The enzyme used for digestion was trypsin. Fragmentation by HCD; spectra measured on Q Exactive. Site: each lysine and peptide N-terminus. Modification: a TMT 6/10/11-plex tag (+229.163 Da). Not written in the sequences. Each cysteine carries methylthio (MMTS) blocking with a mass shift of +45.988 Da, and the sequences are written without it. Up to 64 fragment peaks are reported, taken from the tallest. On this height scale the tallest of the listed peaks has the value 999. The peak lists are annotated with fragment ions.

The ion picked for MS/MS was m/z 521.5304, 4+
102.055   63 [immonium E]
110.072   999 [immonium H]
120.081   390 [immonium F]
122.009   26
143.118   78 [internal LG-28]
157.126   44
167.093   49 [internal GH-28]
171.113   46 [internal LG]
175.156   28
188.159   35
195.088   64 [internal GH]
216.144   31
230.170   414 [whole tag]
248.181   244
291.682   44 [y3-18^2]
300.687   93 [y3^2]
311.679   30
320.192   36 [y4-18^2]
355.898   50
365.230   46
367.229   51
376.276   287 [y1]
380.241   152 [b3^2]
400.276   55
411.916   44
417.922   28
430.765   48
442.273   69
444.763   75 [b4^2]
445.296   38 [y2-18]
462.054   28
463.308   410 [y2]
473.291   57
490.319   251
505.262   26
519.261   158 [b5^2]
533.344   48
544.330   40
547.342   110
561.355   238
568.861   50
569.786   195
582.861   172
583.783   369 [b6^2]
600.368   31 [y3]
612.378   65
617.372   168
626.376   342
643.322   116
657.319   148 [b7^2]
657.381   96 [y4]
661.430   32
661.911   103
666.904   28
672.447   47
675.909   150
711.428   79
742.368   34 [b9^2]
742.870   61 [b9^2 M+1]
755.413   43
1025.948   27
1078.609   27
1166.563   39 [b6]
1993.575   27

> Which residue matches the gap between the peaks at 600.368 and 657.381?
The spacing of 57.013 matches glycine (G), whose residue mass is 57.021.

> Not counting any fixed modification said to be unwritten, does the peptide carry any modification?
No, none.

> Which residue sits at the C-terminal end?
K (lysine).

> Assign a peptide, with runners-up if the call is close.
KGDECEFLGHSK
Conf.: 99%

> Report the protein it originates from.
Elongation factor Tu, mitochondrial (TUFM, A0A5F9CQB4), residues 287 to 298.

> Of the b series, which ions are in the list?
b3, b4, b5, b6, b7 and b9.

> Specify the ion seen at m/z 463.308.
For m/z 463.308, the assignment is y2: the last 2 residues (SK), charge 1+.